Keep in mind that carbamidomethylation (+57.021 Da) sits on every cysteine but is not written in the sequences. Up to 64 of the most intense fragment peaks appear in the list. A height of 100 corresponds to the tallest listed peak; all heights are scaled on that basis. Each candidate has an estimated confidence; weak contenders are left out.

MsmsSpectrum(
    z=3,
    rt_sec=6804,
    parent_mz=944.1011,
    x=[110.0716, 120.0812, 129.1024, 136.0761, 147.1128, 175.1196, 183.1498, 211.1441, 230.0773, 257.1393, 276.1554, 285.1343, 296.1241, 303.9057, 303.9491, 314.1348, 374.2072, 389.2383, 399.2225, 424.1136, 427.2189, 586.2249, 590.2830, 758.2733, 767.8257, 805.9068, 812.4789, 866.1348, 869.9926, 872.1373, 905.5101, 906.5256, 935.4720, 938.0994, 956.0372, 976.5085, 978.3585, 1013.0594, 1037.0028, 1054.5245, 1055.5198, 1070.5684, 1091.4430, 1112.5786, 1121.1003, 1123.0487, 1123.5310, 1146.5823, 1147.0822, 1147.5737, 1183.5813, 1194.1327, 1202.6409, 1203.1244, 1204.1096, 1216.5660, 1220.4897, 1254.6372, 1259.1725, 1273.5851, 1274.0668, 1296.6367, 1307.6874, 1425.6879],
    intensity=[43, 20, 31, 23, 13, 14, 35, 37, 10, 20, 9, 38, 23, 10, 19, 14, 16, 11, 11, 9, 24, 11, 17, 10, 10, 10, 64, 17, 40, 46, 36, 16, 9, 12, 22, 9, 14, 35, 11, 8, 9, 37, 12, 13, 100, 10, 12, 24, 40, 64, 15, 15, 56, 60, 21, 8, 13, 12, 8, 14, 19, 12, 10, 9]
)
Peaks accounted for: immonium H at 110.07, immonium F at 120.08, y1-18 at 129.10, immonium Y at 136.08, y1 at 147.11, int(GN(deam)G) at 230.08, a2 at 257.14, y2 at 276.16, b2 at 285.13, y3 at 389.24, b5 at 586.22, b7 at 758.27, b14^2 at 767.83, y13^2 at 805.91, precursor-18^3 at 938.10, b9 at 978.36, y17^2 at 1037.00, y8 at 1054.52, y8 isotope at 1055.52, b10 at 1091.44, b11 at 1220.49, y22^2 at 1273.59, y10 at 1296.64, y11 at 1425.69
ID: HFDADGN(deam)GYIEGKELENFFQELEK (98%)
Monoisotopic mass: 2829.2770 Da
Share of listed intensity explained: 26%
Cleavages seen: 12 of 23
Protein match: Calretinin (Calb2, Q08331)
Location: 27-50

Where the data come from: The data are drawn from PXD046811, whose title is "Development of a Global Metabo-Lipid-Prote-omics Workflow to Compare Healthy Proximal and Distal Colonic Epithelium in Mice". Source organism: Mus musculus. MTBE/MeOH/NH4Cl extraction; protein pellet lysed in urea, reduced, alkylated, trypsin digested, C18 desalted; nanoLC Q Exactive HF-X, DDA, positive mode. Sample conditions: genotype: wild type; health: healthy. The proteins were cleaved with trypsin. The peptide ions were fragmented by HCD; the mass spectrometer was Q Exactive HF-X.